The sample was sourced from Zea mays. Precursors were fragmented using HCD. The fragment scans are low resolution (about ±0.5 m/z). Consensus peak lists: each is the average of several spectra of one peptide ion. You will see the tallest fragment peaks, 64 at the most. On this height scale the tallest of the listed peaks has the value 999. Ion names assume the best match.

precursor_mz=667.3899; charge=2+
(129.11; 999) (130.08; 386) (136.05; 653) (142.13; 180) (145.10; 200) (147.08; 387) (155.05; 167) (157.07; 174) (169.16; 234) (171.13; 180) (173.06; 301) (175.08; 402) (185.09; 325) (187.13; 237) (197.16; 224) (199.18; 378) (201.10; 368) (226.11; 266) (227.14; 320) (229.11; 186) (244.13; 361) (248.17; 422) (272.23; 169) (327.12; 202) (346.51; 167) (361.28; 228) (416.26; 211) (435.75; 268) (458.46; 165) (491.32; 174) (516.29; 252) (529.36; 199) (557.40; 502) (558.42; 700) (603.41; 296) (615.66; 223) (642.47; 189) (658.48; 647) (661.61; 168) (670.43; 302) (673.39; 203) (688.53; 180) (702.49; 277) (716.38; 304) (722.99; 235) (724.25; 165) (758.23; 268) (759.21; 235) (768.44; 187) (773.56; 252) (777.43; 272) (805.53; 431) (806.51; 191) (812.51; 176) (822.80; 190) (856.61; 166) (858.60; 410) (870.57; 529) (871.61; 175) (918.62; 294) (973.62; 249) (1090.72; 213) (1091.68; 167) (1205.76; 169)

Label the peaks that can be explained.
[(129.11, "y1-H2O+"), (147.08, "y1+"), (226.11, "b2-H2O+"), (227.14, "b2-NH3+"), (244.13, "b2+"), (248.17, "y2+"), (327.12, "b3-H2O+"), (361.28, "y3+"), (416.26, "b4+"), (529.36, "b5+"), (557.40, "y5+"), (603.41, "y11++"), (777.43, "b7+"), (805.53, "y7+"), (806.51, "y7+ isotope"), (918.62, "y8+"), (973.62, "b9+"), (1090.72, "y10+"), (1091.68, "y10+ isotope"), (1205.76, "y11+")]

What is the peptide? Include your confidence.
KDTAIFTPVLTK (confident)

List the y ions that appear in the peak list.
y1, y2, y3, y5, y7, y8, y10 and y11.

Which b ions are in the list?
b2, b4, b5, b7 and b9.

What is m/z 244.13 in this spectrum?
The peak at m/z 244.13 is the ion b2+, which here means the first 2 residues (KD), charge 1+.

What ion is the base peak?
Peak at m/z 129.11, assigned y1-H2O+: the last residue (K), charge 1+ after loss of water.